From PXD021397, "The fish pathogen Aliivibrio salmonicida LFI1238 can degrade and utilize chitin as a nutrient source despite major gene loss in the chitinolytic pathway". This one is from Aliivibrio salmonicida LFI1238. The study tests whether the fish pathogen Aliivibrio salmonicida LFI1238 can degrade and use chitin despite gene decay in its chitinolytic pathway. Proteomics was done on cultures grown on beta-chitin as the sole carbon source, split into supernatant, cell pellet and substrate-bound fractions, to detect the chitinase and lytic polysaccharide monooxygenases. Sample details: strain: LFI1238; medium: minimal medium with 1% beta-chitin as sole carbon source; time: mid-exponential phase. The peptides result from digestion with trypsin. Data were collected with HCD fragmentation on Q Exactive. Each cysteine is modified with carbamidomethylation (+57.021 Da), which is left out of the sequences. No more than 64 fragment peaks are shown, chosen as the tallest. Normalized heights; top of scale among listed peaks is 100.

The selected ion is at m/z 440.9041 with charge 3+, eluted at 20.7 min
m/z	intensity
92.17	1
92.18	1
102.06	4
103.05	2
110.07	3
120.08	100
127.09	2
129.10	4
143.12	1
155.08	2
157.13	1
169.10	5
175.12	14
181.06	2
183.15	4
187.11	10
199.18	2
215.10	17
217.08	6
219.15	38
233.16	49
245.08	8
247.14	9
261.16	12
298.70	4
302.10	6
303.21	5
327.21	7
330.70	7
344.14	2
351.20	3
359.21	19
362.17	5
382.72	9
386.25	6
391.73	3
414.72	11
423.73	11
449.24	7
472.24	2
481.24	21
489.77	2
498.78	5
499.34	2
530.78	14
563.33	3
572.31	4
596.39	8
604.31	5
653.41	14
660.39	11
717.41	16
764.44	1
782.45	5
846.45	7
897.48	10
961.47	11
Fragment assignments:
y1 +R 175.12
y2 +K 303.21
y4 +IM(+15.99) 563.33
y5 +P 660.39
y5++ 330.70
y6 +G 717.41
y6++ 359.21
y7 +E 846.45
y7++ 423.73
y8 +D 961.47
y8++ 481.24
y9++ +V 530.78
y10++ +F 604.31
b2 +IF 261.16
y3-CH4SO 386.25
y4-CH4SO 499.34
y5-CH4SO 596.39
y5-CH4SO++ 298.70
y6-CH4SO 653.41
y6-CH4SO++ 327.21
y7-CH4SO 782.45
y7-CH4SO++ 391.73
y7-H2O++ 414.72
y8-CH4SO 897.48
y8-CH4SO++ 449.24
y8-H2O++ 472.24
y9-CH4SO++ 498.78
y10-CH4SO++ 572.31
a2 233.16
internal-GP-CO 127.09
internal-GP 155.08
internal-VD-CO 187.11
internal-VD 215.10
internal-DE-CO 217.08
internal-FV-CO 219.15
internal-DE 245.08
internal-FV 247.14
internal-DEG 302.10
internal-VDE 344.14
internal-FVD 362.17
imm E 102.06
imm F 120.08
ID: IFVDEGPIM(+15.99)KR
Reliability: high, 99%
Mods: oxidation on M9 | Elemental formula: C59H97N15O17S | Theoretical neutral mass: 1319.6908 Da | Explained intensity: 93% | Bond coverage: 9 of 10 | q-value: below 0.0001 | Protein match: Large ribosomal subunit protein uL22 (rplV, B6EPT0) | Residues whose order the peaks leave open: I8-M9